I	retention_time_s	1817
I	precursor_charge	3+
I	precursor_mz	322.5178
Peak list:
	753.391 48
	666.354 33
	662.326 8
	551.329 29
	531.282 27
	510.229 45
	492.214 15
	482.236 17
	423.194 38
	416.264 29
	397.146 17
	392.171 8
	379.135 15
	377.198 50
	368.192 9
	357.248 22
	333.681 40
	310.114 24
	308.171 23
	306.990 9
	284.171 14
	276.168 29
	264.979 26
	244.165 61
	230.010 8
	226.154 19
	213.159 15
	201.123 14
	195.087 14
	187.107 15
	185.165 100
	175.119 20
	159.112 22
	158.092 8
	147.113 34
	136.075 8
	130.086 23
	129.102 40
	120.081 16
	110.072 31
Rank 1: LVSN[Deamidated]GHLPK
How sure: 99%
Lower-ranked matches: none
Modified residues: deamidation on N4 | Molecular formula: C43H72N12O13 | Precursor error: -2.7 ppm | From protein: Leucine-rich repeats and immunoglobulin-like domains protein 1 (LRIG1, Q96JA1) | Species: Homo sapiens | Order not shown by the fragments: L1-V2, G5-H6
Ions assigned:
y1: 147.113
y2: 244.165
y3: 357.248
y5: 551.329
y5 2+: 276.168
y6: 666.354
y6 2+: 333.681
y7: 753.391
y7 2+: 377.198
b2: 213.159
y1-H2O: 129.102
y1-NH3: 130.086
y2-H2O: 226.154
y7-H2O 2+: 368.192
a2: 185.165
internal VS-CO: 159.112
internal VS: 187.107
internal GH: 195.087
internal GHL: 308.171
internal N[Deamidated]GH: 310.114
internal SN[Deamidated]GH: 397.146
imm. H: 110.072

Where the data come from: Taxonomy: Homo sapiens. Fragmentation | HCD.